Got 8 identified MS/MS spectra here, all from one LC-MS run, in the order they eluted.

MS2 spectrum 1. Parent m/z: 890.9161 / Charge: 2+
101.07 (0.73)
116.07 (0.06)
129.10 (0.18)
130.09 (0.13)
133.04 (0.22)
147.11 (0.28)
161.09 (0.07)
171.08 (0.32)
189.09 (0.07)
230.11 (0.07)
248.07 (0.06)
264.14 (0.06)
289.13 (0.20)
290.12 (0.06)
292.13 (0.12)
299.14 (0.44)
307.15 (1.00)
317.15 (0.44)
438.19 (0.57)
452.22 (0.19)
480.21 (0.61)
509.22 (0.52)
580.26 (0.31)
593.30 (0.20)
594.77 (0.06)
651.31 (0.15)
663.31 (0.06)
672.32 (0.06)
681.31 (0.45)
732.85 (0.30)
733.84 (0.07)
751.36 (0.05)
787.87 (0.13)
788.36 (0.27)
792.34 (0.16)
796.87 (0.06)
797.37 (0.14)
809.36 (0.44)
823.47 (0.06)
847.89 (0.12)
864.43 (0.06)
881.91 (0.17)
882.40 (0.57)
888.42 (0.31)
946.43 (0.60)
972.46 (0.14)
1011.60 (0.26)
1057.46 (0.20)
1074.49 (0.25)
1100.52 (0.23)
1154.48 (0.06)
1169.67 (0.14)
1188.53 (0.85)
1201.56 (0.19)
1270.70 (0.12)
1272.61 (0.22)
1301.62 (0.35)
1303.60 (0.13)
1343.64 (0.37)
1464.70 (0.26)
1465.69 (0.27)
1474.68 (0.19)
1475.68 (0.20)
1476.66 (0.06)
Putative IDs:
1. STQYLNQHQTAAMC[Carbamidomethyl]K [99%]
Precursor mass error: +8.1 ppm | Protein: Poly(ADP-ribose) glycohydrolase (PARG, Q86W56)
Fragment ions: 147.11 -> y_1, 307.15 -> y_2, 438.19 -> y_3, 509.22 -> y_4, 580.26 -> y_5, 681.31 -> y_6, 809.36 -> y_7, 946.43 -> y_8, 1074.49 -> y_9, 1188.53 -> y_10, 594.77 -> y_10 2+, 1301.62 -> y_11, 651.31 -> y_11 2+, 732.85 -> y_12 2+, 796.87 -> y_13 2+, 189.09 -> b_2, 317.15 -> b_3, 480.21 -> b_4, 593.30 -> b_5, 972.46 -> b_8, 1100.52 -> b_9, 1201.56 -> b_10, 1272.61 -> b_11, 1343.64 -> b_12, 672.32 -> b_12 2+, 1474.68 -> b_13, 129.10 -> y_1-H2O, 130.09 -> y_1-NH3, 289.13 -> y_2-H2O, 290.12 -> y_2-NH3, 663.31 -> y_6-H2O, 792.34 -> y_7-NH3, 1057.46 -> y_9-NH3, 787.87 -> y_13-H2O 2+, 788.36 -> y_13-NH3 2+, 171.08 -> b_2-H2O, 299.14 -> b_3-H2O, 161.09 -> a_2, 452.22 -> a_4, 881.91 -> precursor-H2O 2+, 882.40 -> precursor-NH3 2+, 230.11 -> int(TQ), 264.14 -> int(QY-CO), 292.13 -> int(QY), 101.07 -> imm(Q), 133.04 -> imm(C(cam)), 1475.68 -> b_13 isotope

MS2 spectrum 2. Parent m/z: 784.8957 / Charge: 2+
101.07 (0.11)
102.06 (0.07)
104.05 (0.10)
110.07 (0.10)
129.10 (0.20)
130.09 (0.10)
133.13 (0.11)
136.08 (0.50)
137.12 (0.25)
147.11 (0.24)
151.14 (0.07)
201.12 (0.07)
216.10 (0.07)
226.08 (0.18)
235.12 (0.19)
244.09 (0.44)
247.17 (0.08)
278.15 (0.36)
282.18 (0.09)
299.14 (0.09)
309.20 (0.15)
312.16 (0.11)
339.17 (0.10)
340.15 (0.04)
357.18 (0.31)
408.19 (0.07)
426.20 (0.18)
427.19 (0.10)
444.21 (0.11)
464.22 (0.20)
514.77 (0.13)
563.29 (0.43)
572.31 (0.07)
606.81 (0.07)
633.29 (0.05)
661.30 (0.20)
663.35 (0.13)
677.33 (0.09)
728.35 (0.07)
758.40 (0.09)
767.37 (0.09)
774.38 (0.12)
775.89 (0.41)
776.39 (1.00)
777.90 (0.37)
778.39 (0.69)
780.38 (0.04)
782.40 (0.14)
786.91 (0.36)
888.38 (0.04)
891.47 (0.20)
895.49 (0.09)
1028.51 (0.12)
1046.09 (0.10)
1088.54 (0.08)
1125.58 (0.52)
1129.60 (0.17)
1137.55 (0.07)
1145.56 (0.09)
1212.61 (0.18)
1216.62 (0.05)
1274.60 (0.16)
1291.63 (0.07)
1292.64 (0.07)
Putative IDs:
1. QDISPHITNVGEMK [99%]
Precursor mass error: +6.6 ppm
Fragment ions: 147.11 -> y_1, 278.15 -> y_2, 464.22 -> y_4, 563.29 -> y_5, 677.33 -> y_6, 778.39 -> y_7, 891.47 -> y_8, 1028.51 -> y_9, 514.77 -> y_9 2+, 1125.58 -> y_10, 1212.61 -> y_11, 606.81 -> y_11 2+, 663.35 -> y_12 2+, 244.09 -> b_2, 357.18 -> b_3, 444.21 -> b_4, 1291.63 -> b_12, 129.10 -> y_1-H2O, 130.09 -> y_1-NH3, 226.08 -> b_2-H2O, 339.17 -> b_3-H2O, 340.15 -> b_3-NH3, 426.20 -> b_4-H2O, 427.19 -> b_4-NH3, 661.30 -> b_6-NH3, 774.38 -> b_7-NH3, 1088.54 -> b_10-NH3, 1145.56 -> b_11-NH3, 1274.60 -> b_12-NH3, 101.07 -> a_1, 216.10 -> a_2, 775.89 -> precursor-H2O 2+, 776.39 -> precursor-NH3 2+, 201.12 -> int(IS), 235.12 -> int(PH), 102.06 -> imm(E), 104.05 -> imm(M), 110.07 -> imm(H), 1292.64 -> b_12 isotope

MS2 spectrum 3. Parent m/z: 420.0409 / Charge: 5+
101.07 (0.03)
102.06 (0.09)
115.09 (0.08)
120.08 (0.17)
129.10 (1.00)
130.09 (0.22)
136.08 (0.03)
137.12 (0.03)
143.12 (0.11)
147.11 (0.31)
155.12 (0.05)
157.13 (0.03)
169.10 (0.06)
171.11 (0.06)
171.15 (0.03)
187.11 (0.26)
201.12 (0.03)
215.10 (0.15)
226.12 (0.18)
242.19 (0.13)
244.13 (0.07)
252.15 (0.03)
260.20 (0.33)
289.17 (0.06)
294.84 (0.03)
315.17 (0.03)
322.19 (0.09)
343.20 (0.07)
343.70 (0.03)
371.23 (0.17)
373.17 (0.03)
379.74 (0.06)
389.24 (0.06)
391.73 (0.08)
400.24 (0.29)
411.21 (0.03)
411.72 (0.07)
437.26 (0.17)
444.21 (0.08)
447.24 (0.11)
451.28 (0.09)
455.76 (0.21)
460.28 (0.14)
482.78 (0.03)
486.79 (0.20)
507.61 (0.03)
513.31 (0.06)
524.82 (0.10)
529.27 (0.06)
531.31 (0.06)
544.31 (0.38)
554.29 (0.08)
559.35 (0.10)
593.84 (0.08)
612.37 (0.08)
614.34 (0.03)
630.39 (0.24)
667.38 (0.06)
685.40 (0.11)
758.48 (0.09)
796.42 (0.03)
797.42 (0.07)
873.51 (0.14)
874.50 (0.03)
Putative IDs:
1. LKEDKAPQVDVDKAVAELK [99%]
Precursor mass error: +7.4 ppm | Protein: Glycine--tRNA ligase (GARS1, P41250)
Fragment ions: 147.11 -> y_1, 260.20 -> y_2, 389.24 -> y_3, 460.28 -> y_4, 559.35 -> y_5, 630.39 -> y_6, 758.48 -> y_7, 379.74 -> y_7 2+, 873.51 -> y_8, 437.26 -> y_8 2+, 486.79 -> y_9 2+, 544.31 -> y_10 2+, 593.84 -> y_11 2+, 242.19 -> b_2, 371.23 -> b_3, 685.40 -> b_6, 343.20 -> b_6 2+, 391.73 -> b_7 2+, 455.76 -> b_8 2+, 129.10 -> y_1-H2O, 130.09 -> y_1-NH3, 612.37 -> y_6-H2O, 667.38 -> b_6-H2O, 447.24 -> b_8-NH3 2+, 554.29 -> b_10-NH3 2+, 143.12 -> int(AV-CO), 169.10 -> int(AP), 171.11 -> int(AV), 187.11 -> int(VD-CO), 215.10 -> int(VD), 226.12 -> int(PQ), 244.13 -> int(DK), 315.17 -> int(DKA), 373.17 -> int(KED), 444.21 -> int(EDKA), 101.07 -> imm(Q), 102.06 -> imm(E)

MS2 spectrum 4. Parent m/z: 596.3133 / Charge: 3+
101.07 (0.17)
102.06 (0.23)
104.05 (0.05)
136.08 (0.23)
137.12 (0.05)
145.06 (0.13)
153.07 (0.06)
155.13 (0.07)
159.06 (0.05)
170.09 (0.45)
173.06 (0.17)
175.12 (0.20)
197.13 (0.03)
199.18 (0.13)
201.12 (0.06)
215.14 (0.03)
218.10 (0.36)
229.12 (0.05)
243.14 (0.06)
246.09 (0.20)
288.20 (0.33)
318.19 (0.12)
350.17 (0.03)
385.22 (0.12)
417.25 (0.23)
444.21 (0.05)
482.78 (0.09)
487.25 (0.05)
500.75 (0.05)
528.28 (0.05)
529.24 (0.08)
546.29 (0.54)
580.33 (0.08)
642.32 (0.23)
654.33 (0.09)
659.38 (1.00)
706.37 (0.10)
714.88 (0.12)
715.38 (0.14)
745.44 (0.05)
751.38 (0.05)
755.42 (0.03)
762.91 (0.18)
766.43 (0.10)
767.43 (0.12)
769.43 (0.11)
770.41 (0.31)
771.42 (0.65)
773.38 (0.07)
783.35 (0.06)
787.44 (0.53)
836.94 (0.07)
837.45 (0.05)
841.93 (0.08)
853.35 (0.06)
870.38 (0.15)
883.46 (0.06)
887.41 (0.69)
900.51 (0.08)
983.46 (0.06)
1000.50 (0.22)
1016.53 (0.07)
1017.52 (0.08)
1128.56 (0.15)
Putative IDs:
1. NMIREQDLQLEELR [99%]
Precursor mass error: +7.7 ppm | Protein: General vesicular transport factor p115 (USO1, O60763)
Fragment ions: 175.12 -> y_1, 288.20 -> y_2, 417.25 -> y_3, 546.29 -> y_4, 659.38 -> y_5, 787.44 -> y_6, 900.51 -> y_7, 714.88 -> y_11 2+, 771.42 -> y_12 2+, 836.94 -> y_13 2+, 246.09 -> b_2, 887.41 -> b_7, 444.21 -> b_7 2+, 1000.50 -> b_8, 500.75 -> b_8 2+, 1128.56 -> b_9, 528.28 -> y_4-H2O, 769.43 -> y_6-H2O, 770.41 -> y_6-NH3, 385.22 -> y_6-H2O 2+, 706.37 -> y_11-NH3 2+, 762.91 -> y_12-NH3 2+, 870.38 -> b_7-NH3, 983.46 -> b_8-NH3, 218.10 -> a_2, 201.12 -> int(DL-CO), 215.14 -> int(LE-CO), 229.12 -> int(DL), 243.14 -> int(LE), 529.24 -> int(REQD), 101.07 -> imm(Q), 102.06 -> imm(E), 104.05 -> imm(M), 715.38 -> y_11 2+ isotope

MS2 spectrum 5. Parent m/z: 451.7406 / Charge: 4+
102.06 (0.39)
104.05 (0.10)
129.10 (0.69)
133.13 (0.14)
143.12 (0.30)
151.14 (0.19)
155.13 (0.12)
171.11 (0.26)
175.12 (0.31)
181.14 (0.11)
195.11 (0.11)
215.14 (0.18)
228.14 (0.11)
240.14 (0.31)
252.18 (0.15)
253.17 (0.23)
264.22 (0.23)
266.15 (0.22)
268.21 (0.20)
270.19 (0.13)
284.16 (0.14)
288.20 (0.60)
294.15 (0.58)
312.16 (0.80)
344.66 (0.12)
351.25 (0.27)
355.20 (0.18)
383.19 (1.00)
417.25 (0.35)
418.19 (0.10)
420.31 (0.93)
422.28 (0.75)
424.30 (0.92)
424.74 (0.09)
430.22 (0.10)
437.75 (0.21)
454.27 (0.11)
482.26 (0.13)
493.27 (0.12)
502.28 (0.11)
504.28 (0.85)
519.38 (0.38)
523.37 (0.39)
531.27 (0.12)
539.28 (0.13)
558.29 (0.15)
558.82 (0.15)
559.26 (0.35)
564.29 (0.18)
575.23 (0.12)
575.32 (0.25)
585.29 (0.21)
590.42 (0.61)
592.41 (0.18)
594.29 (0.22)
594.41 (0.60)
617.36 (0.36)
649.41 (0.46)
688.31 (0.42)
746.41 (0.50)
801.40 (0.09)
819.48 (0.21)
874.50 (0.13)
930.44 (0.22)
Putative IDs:
1. IRC[Carbamidomethyl]EELEKEISELR [99%]
Precursor mass error: +7.6 ppm | Protein: Protein Hook homolog 3 (HOOK3, Q86VS8)
Fragment ions: 175.12 -> y_1, 288.20 -> y_2, 417.25 -> y_3, 504.28 -> y_4, 617.36 -> y_5, 746.41 -> y_6, 874.50 -> y_7, 437.75 -> y_7 2+, 502.28 -> y_8 2+, 558.82 -> y_9 2+, 564.29 -> y_13 3+, 270.19 -> b_2, 430.22 -> b_3, 688.31 -> b_5, 344.66 -> b_5 2+, 801.40 -> b_6, 930.44 -> b_7, 594.29 -> b_9 2+, 493.27 -> y_8-H2O 2+, 252.18 -> b_2-H2O, 253.17 -> b_2-NH3, 585.29 -> b_9-H2O 2+, 575.23 -> int(RC[Carbamidomethyl]EE), 102.06 -> imm(E)

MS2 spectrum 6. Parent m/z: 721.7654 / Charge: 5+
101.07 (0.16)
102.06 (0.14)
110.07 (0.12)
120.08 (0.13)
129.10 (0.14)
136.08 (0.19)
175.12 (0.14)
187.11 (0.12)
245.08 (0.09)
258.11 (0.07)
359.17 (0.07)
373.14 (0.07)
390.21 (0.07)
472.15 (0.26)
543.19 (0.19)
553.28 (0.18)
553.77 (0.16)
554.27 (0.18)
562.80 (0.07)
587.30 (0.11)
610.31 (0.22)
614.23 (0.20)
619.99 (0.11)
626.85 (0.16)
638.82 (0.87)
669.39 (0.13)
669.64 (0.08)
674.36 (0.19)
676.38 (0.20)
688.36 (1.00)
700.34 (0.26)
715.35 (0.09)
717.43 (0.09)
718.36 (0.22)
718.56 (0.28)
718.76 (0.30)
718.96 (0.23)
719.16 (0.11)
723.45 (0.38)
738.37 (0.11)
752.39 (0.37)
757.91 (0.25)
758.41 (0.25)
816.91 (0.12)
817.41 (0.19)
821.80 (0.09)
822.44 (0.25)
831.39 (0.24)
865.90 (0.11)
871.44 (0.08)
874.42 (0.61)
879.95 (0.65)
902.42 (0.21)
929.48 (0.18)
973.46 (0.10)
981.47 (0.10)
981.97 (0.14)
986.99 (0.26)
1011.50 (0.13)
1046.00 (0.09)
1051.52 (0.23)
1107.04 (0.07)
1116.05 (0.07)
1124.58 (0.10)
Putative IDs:
1. RSDYDREALLGVQEDVDEYVKLGHEEQQKR [99%]
Precursor mass error: +9.8 ppm | Protein: Reticulocalbin-2 (RCN2, Q14257)
Fragment ions: 175.12 -> y_1, 817.41 -> y_6, 1011.50 -> y_8, 1124.58 -> y_9, 562.80 -> y_9 2+, 626.85 -> y_10 2+, 676.38 -> y_11 2+, 757.91 -> y_12 2+, 822.44 -> y_13 2+, 879.95 -> y_14 2+, 929.48 -> y_15 2+, 619.99 -> y_15 3+, 986.99 -> y_16 2+, 1051.52 -> y_17 2+, 871.44 -> y_22 3+, 359.17 -> b_3, 553.77 -> b_9 2+, 610.31 -> b_10 2+, 638.82 -> b_11 2+, 688.36 -> b_12 2+, 752.39 -> b_13 2+, 816.91 -> b_14 2+, 874.42 -> b_15 2+, 981.47 -> b_17 2+, 1046.00 -> b_18 2+, 1107.04 -> y_18-NH3 2+, 865.90 -> b_15-NH3 2+, 718.36 -> precursor-NH3 5+, 245.08 -> int(ED), 258.11 -> int(QE), 373.14 -> int(QED), 101.07 -> imm(Q), 102.06 -> imm(E), 110.07 -> imm(H), 136.08 -> imm(Y), 554.27 -> b_9 2+ isotope, 718.56 -> precursor-NH3 5+ isotope, 718.76 -> precursor-NH3 5+ 2nd isotope, 718.96 -> precursor-NH3 5+ 3rd isotope, 758.41 -> y_12 2+ isotope, 981.97 -> b_17 2+ isotope

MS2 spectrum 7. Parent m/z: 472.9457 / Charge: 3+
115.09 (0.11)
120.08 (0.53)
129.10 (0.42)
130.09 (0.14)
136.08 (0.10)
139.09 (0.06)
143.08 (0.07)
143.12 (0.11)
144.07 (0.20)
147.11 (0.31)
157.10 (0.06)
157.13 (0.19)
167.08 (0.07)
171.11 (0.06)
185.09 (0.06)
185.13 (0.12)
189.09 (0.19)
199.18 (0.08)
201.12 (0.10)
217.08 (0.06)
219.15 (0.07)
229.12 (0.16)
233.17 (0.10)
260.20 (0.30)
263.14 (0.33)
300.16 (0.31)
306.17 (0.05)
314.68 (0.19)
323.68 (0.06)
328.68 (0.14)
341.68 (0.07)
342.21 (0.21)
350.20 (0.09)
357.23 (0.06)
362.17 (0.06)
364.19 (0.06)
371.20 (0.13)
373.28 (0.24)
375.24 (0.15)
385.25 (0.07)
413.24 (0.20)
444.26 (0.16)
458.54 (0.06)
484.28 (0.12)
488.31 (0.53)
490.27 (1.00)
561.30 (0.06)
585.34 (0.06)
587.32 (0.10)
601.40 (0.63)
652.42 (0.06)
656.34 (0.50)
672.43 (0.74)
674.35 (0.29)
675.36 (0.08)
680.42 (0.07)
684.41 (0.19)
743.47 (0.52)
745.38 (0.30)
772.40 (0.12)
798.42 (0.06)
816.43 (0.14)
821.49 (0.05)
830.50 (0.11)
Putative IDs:
1. KFVDPSAALDLLK [99%]
Precursor mass error: +9.1 ppm | Protein: Ubiquitin carboxyl-terminal hydrolase 28 (USP28, Q96RU2)
Fragment ions: 147.11 -> y_1, 260.20 -> y_2, 373.28 -> y_3, 488.31 -> y_4, 601.40 -> y_5, 672.43 -> y_6, 743.47 -> y_7, 830.50 -> y_8, 375.24 -> b_3, 490.27 -> b_4, 587.32 -> b_5, 816.43 -> b_8, 129.10 -> y_1-H2O, 130.09 -> y_1-NH3, 357.23 -> b_3-H2O, 328.68 -> b_6-H2O 2+, 364.19 -> b_7-H2O 2+, 798.42 -> b_8-H2O, 115.09 -> int(AA-CO), 143.08 -> int(AA), 157.10 -> int(PS-CO), 157.13 -> int(AL-CO), 167.08 -> int(PS-H2O), 185.09 -> int(PS), 185.13 -> int(AL), 201.12 -> int(LD-CO), 229.12 -> int(LD), 300.16 -> int(ALD), 342.21 -> int(LDL), 362.17 -> int(FVD), 371.20 -> int(AALD), 413.24 -> int(ALDL), 120.08 -> imm(F)

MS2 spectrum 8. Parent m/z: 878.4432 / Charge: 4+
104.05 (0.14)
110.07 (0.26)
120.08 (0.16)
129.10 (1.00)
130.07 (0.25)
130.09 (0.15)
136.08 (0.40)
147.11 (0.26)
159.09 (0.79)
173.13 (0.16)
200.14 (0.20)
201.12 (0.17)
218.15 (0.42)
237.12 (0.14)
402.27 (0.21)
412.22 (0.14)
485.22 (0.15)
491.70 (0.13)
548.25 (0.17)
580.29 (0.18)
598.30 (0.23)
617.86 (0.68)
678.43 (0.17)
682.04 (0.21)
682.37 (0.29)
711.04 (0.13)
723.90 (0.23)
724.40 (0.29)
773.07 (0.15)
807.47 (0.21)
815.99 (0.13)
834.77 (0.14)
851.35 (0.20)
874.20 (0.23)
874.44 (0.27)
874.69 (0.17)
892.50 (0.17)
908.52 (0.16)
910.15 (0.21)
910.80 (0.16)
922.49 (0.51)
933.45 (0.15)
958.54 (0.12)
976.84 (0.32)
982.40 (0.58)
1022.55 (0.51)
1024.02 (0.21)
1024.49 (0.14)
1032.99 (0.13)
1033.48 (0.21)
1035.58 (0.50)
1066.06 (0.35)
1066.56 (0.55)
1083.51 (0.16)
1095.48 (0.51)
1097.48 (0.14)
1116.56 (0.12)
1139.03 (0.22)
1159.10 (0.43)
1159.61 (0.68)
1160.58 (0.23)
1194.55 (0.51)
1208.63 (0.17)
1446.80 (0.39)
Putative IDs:
1. YTDKDNGGMLVWSPYHSIPDAKLDEYIAIAK [99%]
Precursor mass error: +7.4 ppm | Protein: REST corepressor 3 (RCOR3, Q9P2K3)
Fragment ions: 147.11 -> y_1, 218.15 -> y_2, 402.27 -> y_4, 678.43 -> y_6, 807.47 -> y_7, 922.49 -> y_8, 1035.58 -> y_9, 617.86 -> y_11 2+, 1446.80 -> y_13, 723.90 -> y_13 2+, 892.50 -> y_16 2+, 1022.55 -> y_18 2+, 682.04 -> y_18 3+, 1066.06 -> y_19 2+, 711.04 -> y_19 3+, 1159.10 -> y_20 2+, 773.07 -> y_20 3+, 1208.63 -> y_21 2+, 1116.56 -> y_30 3+, 851.35 -> b_8, 982.40 -> b_9, 491.70 -> b_9 2+, 1095.48 -> b_10, 548.25 -> b_10 2+, 1194.55 -> b_11, 1032.99 -> b_18 2+, 1139.03 -> b_20 2+, 129.10 -> y_1-H2O, 130.09 -> y_1-NH3, 200.14 -> y_2-H2O, 201.12 -> y_2-NH3, 237.12 -> a_2, 874.20 -> precursor-NH3 4+, 412.22 -> int(PDAK), 485.22 -> int(SPYH), 104.05 -> imm(M), 110.07 -> imm(H), 136.08 -> imm(Y), 159.09 -> imm(W), 682.37 -> y_18 3+ isotope, 724.40 -> y_13 2+ isotope, 1033.48 -> b_18 2+ isotope, 1066.56 -> y_19 2+ isotope, 1159.61 -> y_20 2+ isotope

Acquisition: Organism of origin: Homo sapiens. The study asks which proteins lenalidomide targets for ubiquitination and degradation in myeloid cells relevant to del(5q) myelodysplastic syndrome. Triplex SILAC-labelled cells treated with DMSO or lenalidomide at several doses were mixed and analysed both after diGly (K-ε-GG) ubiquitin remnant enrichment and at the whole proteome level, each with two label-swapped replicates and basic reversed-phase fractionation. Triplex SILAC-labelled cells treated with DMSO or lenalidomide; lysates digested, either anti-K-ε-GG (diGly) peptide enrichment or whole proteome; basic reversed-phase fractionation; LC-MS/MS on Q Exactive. Recorded for this sample: extract: whole proteome; method: triplex SILAC (light/medium/heavy), basic reversed-phase fractionation, Q Exactive; silac mix: light DMSO, medium lenalidomide 1 uM, heavy lenalidomide 10 uM; fraction: 21. The proteins underwent trypsin digestion. Fragment ions were generated by HCD.